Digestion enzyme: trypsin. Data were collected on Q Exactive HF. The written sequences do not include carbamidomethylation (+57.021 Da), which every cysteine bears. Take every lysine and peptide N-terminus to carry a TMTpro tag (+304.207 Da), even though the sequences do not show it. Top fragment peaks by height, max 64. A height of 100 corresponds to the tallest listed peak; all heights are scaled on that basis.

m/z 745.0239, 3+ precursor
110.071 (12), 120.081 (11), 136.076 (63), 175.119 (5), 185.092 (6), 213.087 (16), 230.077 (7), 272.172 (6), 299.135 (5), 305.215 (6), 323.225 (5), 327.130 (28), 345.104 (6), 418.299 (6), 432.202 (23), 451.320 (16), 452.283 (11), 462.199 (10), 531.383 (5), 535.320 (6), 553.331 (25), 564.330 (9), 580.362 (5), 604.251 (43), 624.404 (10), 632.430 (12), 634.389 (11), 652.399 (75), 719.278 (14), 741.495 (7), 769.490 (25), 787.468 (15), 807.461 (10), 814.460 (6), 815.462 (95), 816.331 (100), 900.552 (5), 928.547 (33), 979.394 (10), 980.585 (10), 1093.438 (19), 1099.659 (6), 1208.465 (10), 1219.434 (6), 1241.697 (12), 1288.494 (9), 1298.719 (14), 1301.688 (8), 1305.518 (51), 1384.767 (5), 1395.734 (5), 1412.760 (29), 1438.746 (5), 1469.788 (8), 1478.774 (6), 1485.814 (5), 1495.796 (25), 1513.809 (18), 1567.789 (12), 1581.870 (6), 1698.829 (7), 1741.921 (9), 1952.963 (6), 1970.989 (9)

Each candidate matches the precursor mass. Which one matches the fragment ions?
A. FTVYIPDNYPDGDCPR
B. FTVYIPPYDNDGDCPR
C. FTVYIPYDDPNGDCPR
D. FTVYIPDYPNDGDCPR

A, namely FTVYIPDNYPDGDCPR.

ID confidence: 0.99
Interpreted peaks:
120.081,immonium F
136.076,immonium Y
175.119,y1
185.092,internal PD-CO
213.087,internal PD
230.077,internal DN
272.172,y2
305.215,tag ion
327.130,internal PDN
432.202,y3
452.283,b1
535.320,b2-H2O
553.331,b2
604.251,y5
624.404,a3
634.389,b3-H2O
652.399,b3
719.278,y6
787.468,a4
815.462,b4
816.331,y7
900.552,a5
928.547,b5
979.394,y8
1093.438,y9
1208.465,y10
1288.494,y11-NH3
1305.518,y11